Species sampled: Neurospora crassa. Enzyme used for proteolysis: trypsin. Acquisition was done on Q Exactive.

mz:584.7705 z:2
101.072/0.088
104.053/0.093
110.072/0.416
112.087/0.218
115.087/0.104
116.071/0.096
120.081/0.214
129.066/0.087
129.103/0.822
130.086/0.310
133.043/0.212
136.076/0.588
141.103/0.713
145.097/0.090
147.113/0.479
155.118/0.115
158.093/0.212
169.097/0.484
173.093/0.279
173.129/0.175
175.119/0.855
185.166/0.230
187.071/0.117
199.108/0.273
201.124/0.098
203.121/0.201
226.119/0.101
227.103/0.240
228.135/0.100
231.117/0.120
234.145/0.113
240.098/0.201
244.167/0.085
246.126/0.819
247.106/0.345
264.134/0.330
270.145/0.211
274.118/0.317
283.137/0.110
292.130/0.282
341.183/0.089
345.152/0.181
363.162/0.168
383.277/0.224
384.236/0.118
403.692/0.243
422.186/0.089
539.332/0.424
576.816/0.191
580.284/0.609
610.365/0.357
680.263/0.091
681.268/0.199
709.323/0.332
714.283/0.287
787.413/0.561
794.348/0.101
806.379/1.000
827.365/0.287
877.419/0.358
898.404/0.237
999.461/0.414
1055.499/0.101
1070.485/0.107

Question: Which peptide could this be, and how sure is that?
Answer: QYAPEGGFSGR (99%)

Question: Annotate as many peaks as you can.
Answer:
101.07: a1
112.09: immonium R-NH3
120.08: immonium F
136.08: immonium Y
158.09: y1-NH3
175.12: y1
264.13: a2
274.12: b2-H2O
292.13: b2
345.15: b3-H2O
363.16: b3
403.69: y8++
580.28: y6
709.32: y7
806.38: y8
877.42: y9

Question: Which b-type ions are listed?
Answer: b2 and b3.